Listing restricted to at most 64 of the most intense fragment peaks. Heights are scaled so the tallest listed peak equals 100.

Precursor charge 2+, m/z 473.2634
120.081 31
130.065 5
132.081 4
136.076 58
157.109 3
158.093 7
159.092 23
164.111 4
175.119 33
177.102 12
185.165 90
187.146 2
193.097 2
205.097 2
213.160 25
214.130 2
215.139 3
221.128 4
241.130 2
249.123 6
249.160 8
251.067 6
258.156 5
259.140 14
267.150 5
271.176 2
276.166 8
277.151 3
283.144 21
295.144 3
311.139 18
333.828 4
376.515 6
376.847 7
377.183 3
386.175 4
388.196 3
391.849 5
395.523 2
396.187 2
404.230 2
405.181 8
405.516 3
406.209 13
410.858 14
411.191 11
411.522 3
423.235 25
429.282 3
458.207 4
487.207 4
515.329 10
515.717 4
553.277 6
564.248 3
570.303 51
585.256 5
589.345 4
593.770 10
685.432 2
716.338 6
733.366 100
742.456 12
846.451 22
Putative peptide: VLYFFTR
Certainty: 99%
Formula: C48H68N10O10; Precursor mass error: +0.3 ppm; Bond coverage: 6 of 6; Protein match: Phosphoacetylglucosamine mutase (PTSG_09317, F2UMA3); Observed mass: 944.512 Da; Residues whose order the peaks leave open: none
Assignments: 120.081 Imm-F, 136.076 Imm-Y, 157.109 y1-18, 158.093 y1-17, 175.119 y1, 185.165 a2, 213.160 b2, 221.128 int. FT-28, 249.123 int. FT, 258.156 y2-18, 259.140 y2-17, 267.150 int. FF-28, 276.166 y2, 283.144 int. YF-28, 295.144 int. FF, 311.139 int. YF, 406.209 y3-17, 423.235 y3, 458.207 int. YFF, 553.277 y4-17, 570.303 y4, 716.338 y5-17, 733.366 y5, 846.451 y6

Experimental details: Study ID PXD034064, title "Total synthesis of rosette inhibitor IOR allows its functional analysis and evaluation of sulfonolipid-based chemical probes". The peptides come from proteins digested with trypsin.